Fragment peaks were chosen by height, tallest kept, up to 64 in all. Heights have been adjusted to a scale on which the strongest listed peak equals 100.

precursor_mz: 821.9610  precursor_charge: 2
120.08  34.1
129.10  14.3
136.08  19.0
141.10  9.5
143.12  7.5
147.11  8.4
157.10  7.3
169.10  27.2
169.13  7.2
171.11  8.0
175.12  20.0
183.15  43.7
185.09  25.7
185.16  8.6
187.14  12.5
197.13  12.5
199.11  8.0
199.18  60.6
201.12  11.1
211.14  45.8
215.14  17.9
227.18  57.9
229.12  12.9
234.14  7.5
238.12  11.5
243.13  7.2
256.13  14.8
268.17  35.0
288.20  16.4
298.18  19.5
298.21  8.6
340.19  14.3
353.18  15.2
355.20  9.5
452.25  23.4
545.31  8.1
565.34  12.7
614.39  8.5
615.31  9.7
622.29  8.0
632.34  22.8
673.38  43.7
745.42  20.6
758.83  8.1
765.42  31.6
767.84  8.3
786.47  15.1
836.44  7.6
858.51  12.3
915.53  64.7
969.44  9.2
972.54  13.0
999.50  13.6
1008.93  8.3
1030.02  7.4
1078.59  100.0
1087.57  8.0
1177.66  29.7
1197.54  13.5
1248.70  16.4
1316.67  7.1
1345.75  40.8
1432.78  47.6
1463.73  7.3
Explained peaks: [(175.12, "y1 +R"), (288.20, "y2 +I"), (545.31, "y4 +QE"), (632.34, "y5 +S"), (745.42, "y6 +L"), (858.51, "y7 +L"), (915.53, "y8 +G"), (1078.59, "y9 +Y"), (1177.66, "y10 +V"), (1248.70, "y11 +A"), (1345.75, "y12 +P"), (673.38, "y12(2+)"), (1432.78, "y13 +S"), (765.42, "y14(2+) +P"), (211.14, "b2 +IP"), (298.18, "b3 +S"), (565.34, "b6 +PAV"), (615.31, "y5-17"), (183.15, "a2"), (141.10, "int. PA-28"), (143.12, "int. AV-28"), (157.10, "int. PS-28"), (169.10, "int. PA"), (171.11, "int. AV"), (185.09, "int. PS"), (199.18, "int. LL-28"), (201.12, "int. LS"), (215.14, "int. EI-28"), (227.18, "int. LL"), (238.12, "int. SPA-18"), (243.13, "int. EI"), (256.13, "int. SPA"), (268.17, "int. PAV"), (353.18, "int. PSPA"), (355.20, "int. SPAV"), (452.25, "int. PSPAV"), (136.08, "immonium Y")]
Candidate peptides:
- IPSPAVYGLLSQEIR | secure
Modified residues: none
Precursor mass error: -0.9 ppm
Share of listed intensity explained: 77%
Protein's organism: Giardia intestinalis
Measured neutral mass: 1641.907 Da
Order taken from the database: Q12-E13

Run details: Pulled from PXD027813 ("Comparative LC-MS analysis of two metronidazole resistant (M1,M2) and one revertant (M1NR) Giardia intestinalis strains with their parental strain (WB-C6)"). Biological source: Giardia lamblia ATCC 50803. Conditions of this sample: material: trophozoite cells; medium: TYI-S-33; strain: WB-C6; genotype: parental, metronidazole sensitive. Proteins were digested with trypsin. Instrument: Q Exactive Plus, HCD.